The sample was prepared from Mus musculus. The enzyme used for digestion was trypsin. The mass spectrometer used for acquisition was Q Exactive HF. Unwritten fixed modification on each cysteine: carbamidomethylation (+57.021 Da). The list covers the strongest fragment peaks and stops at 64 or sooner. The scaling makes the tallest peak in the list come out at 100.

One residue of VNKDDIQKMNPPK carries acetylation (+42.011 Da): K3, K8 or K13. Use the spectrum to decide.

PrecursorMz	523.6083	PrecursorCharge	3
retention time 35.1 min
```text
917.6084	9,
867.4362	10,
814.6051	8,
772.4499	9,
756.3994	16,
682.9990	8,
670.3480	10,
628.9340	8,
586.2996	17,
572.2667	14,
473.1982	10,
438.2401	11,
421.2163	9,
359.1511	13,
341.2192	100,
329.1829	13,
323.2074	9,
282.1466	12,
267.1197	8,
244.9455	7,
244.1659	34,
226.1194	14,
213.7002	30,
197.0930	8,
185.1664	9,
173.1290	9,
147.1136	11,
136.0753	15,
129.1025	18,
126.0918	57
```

The answer is K8, corresponding to VNKDDIQK(+42.01)MNPPK. b5 at 572.2667 and y6 at 756.3994 can be explained by K8 but not by K3. Localization to K8 is in line with y2 at 244.1659, y3 at 341.2192 and y5 at 586.2996; localization to K13 is not.

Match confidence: confident
Interpreted peaks:
147.11,y1
244.17,y2
341.22,y3
586.30,y5
756.40,y6
572.27,b5
129.10,y1-H2O
323.21,y3-H2O
438.24,y4-NH3
867.44,y7-NH3
197.09,b2-NH3
473.20,int. NKDD
126.09,imm. K(ac)-NH3